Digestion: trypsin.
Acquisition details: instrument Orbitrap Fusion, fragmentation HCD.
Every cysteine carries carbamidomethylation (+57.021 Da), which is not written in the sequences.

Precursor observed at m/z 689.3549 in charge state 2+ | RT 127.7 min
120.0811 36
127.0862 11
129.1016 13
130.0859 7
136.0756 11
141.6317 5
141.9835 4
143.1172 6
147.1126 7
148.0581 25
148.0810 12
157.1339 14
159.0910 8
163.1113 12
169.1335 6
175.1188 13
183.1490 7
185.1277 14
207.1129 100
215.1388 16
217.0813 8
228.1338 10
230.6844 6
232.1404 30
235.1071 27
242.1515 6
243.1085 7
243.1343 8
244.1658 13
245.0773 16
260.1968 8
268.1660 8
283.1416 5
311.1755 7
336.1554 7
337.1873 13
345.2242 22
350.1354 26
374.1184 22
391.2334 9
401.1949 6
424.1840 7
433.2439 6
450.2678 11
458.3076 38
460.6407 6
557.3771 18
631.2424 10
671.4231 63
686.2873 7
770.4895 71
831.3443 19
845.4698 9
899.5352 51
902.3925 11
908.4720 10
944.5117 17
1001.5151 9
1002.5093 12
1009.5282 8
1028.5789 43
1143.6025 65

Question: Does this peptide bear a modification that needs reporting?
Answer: Modifications to report: none.

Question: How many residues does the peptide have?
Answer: 12 amino acid residues.

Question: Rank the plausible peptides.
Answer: SFDEEVNVLIGR 0.99

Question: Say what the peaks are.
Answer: 207.1129 a_2, 770.4895 y_7, 1143.6025 y_10, 671.4231 y_6, 899.5352 y_8, 1028.5789 y_9, 458.3076 y_4, 120.0811 F immonium, 232.1404 y_2, 235.1071 b_2, 350.1354 b_3, 374.1184 DEE internal, 345.2242 y_3, 557.3771 y_5, 245.0773 DE internal, 175.1188 y_1, 450.2678 y_8 2+, 902.3925 b_8-H2O, 217.0813 DE-CO internal

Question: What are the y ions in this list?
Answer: y1, y2, y3, y4, y5, y6, y7, y8, y9 and y10.